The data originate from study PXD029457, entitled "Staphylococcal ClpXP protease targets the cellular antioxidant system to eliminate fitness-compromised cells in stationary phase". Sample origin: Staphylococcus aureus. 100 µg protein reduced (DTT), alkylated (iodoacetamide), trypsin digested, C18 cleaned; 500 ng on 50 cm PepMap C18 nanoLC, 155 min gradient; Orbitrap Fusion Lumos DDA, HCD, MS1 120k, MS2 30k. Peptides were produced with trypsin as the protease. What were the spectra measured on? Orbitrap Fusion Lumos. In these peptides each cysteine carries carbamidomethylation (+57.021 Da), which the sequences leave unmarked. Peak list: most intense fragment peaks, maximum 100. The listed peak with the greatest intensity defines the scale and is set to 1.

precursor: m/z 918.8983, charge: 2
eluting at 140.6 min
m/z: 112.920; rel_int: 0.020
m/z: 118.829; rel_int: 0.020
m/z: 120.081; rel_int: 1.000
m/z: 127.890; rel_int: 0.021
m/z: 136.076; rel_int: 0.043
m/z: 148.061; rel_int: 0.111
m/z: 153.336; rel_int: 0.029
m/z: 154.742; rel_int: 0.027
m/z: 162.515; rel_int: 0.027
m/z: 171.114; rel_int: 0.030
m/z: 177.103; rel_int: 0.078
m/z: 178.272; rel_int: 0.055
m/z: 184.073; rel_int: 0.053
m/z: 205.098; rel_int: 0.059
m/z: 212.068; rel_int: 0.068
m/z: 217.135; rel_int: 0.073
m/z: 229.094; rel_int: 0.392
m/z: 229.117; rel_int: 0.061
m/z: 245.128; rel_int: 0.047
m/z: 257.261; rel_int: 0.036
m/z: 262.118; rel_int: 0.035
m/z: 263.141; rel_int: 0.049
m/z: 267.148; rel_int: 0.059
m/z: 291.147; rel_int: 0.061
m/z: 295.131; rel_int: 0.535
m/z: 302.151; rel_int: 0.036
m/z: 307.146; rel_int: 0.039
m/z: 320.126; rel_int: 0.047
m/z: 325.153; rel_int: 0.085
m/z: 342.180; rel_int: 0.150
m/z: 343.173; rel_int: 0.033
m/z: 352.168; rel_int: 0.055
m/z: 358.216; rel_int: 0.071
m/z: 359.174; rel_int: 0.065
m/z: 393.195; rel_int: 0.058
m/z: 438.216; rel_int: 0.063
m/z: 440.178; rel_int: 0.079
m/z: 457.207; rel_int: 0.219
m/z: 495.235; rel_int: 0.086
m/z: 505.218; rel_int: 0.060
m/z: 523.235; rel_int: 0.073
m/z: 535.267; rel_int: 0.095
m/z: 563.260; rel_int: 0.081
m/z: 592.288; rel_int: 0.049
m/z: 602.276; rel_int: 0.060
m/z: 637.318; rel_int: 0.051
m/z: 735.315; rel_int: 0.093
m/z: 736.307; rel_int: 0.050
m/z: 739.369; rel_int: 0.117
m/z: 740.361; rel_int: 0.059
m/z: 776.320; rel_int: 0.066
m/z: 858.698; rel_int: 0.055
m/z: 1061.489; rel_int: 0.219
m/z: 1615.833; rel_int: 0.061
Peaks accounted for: 148.061 -> y1 +E; 295.131 -> y2 +F; 1061.489 -> y10; 229.094 -> b2 +NN; 342.180 -> b3 +L; 457.207 -> b4 +D; 776.320 -> b7 +FGD; 212.068 -> b2-NH3; 325.153 -> b3-NH3; 440.178 -> b4-NH3; 177.103 -> internal FG-CO; 205.098 -> internal FG; 217.135 -> internal PF-CO; 245.128 -> internal PF; 302.151 -> internal PFG; 320.126 -> internal DFG; 352.168 -> internal FGF; 359.174 -> internal PFGG; 120.081 -> immonium F
Peptide call: NNLDFGDPFGGGFGFFE [highly likely]
PTMs: none
Elemental formula: C87H109N19O26
Calculated mass: 1835.7791 Da
Mass error: +1.6 ppm
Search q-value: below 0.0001
Order taken from the database: F5-D7, P8-F15